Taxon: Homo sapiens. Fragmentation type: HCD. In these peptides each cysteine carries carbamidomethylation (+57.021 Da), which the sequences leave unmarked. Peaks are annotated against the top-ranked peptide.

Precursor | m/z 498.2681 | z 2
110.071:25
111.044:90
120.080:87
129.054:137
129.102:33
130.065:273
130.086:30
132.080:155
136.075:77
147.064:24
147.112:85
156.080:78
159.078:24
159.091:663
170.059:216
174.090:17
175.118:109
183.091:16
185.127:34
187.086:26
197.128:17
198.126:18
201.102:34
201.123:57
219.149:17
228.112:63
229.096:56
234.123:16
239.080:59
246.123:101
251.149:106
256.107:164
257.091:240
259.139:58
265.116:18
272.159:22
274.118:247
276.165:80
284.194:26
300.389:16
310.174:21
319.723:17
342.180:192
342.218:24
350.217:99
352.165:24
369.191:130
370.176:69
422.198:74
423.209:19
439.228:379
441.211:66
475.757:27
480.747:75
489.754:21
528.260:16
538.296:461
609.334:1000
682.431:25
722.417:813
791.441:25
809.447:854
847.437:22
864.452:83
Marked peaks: 136.075: imm Y | 159.091: imm W | 175.118: y1 | 185.127: internal IA | 201.123: internal SI | 246.123: a2 | 256.107: b2-H2O | 259.139: y2-NH3 | 265.116: internal YT | 272.159: internal SIA | 274.118: b2 | 276.165: y2 | 284.194: internal IAV | 369.191: b3-H2O | 422.198: y3-NH3 | 439.228: y3 | 489.754: prec-NH3²⁺ | 538.296: y4 | 609.334: y5 | 722.417: y6 | 791.441: y7-H2O | 809.447: y7
Top candidate: WSIAVYTR [0.99]
PTMs: none
Molecular formula: C47H70N12O12
Precursor error: -2.0 ppm
Intensity explained: 66%
Source protein: Staphylococcal nuclease domain-containing protein 1 (SND1, Q7KZF4)
Position in protein: 299-306
Residues the ladder does not order: none